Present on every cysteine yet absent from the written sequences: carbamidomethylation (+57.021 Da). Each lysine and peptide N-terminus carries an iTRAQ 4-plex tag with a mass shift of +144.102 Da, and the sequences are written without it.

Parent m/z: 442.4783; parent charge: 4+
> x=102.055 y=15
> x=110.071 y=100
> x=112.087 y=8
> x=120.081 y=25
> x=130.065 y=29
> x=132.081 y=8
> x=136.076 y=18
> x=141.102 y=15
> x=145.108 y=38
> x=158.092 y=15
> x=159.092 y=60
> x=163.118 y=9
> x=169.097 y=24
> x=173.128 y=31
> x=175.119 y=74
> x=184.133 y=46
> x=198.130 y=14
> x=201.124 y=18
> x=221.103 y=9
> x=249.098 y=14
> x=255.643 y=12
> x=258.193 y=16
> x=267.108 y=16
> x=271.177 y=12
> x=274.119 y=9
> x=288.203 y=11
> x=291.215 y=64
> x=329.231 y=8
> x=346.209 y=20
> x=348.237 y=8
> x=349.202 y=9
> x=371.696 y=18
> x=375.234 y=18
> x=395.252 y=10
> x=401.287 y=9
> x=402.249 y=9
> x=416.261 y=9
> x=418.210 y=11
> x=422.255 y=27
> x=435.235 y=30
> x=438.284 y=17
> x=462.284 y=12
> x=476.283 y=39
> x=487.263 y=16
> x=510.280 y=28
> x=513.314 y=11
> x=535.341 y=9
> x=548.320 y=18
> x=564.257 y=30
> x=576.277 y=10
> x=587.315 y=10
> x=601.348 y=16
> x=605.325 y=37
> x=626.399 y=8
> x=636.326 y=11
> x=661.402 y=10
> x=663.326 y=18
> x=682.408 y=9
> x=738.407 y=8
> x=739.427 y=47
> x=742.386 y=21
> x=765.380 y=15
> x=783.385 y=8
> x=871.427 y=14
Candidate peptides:
  LHDWSIEHETSLR 99%
Modifications: only the fixed ones
Theoretical neutral mass: 1765.8869 Da
Backbone bonds with an ion: 11 of 12
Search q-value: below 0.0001
From protein: Ankyrin repeat and EF-hand domain-containing protein 1 (Ankef1, Q9D2J7)
Residues: 329-341
Protein's organism: Mus musculus
Neutral mass: 1765.884 Da
Matched peaks: 110.071 is H immonium | 175.119 is y1 | 159.092 is W immonium | 476.283 is y4 | 145.108 is cleaved tag | 605.325 is y5 | 173.128 is int. SI-CO | 510.280 is b3 | 742.386 is y6 | 375.234 is y3 | 201.124 is int. SI | 371.696 is y6++ | 267.108 is int. EH | 258.193 is b1 | 765.380 is b5-H2O | 102.055 is E immonium | 158.092 is y1-NH3 | 871.427 is y7 | 198.130 is b2++ | 249.098 is int. EH-H2O | 255.643 is b3++ | 271.177 is y2-NH3 | 288.203 is y2 | 587.315 is y5-H2O | 395.252 is b2 | 274.119 is int. WS | 112.087 is R-NH3 immonium | 783.385 is b5

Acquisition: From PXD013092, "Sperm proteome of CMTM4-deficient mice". Source organism: Mus musculus. The digesting enzyme was trypsin. Measured on Q Exactive.